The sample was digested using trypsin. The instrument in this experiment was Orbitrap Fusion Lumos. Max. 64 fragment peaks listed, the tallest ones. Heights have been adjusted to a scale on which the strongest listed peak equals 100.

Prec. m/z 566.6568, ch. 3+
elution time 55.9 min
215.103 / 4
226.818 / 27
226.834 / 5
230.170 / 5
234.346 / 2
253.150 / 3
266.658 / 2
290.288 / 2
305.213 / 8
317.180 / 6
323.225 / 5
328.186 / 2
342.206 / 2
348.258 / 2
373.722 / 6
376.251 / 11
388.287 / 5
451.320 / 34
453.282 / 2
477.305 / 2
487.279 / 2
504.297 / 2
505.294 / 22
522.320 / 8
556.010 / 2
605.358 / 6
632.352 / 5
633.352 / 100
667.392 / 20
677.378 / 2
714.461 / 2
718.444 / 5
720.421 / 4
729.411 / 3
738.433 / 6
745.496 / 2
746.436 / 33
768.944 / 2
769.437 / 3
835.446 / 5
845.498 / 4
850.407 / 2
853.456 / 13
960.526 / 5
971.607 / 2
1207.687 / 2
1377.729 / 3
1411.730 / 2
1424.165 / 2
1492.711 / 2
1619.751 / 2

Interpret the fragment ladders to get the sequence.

The neutral mass is 1696.949 Da for the 3+ precursor at m/z 566.6568.

y ions, from the C-terminus, starting at water plus a proton (19.018):
y1 451.320: +432.302 = K(+304.21)
y3 667.392: +216.072 = tentatively D + T, or E + S, order unknown
y4 738.433: +71.041 = A
y5 853.456: +115.023 = D
Whole peptide (MH+) minus the last y ion: 844.50 = an unassigned stretch

The b ladder begins at 1.007 (a proton) and is read from the N-terminus:
b1 376.251: +375.244 = A with the terminal +304.21
b2 505.294: +129.043 = perhaps E
b3 633.352: +128.058 = Q
b4 746.436: +113.084 = L/I
b5 845.498: +99.062 = V
b6 960.526: +115.028 = D

Combined: [+304.2071]-A{129.043}QLVDA{216.072}K[+304.2071]. These steps give only the mass of each gap. Read L as L or I.

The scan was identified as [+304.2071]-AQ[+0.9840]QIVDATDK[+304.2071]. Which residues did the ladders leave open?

Q[+0.9840] accounts for the 129.043 gap (calc. 129.043).
TD accounts for the 216.072 gap (calc. 216.075).
The whole peptide comes to 1696.949 Da, against 1696.949 measured.

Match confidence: almost certain
Fragment matches:
451.320 y1
667.392 y3
738.433 y4
853.456 y5
376.251 b1
505.294 b2
633.352 b3
746.436 b4
845.498 b5
960.526 b6
720.421 y4-H2O
835.446 y5-H2O
487.279 b2-H2O
729.411 b4-NH3
348.258 a1
605.358 a3
718.444 a4
215.103 internal VD
328.186 internal IVD
305.213 cleaved tag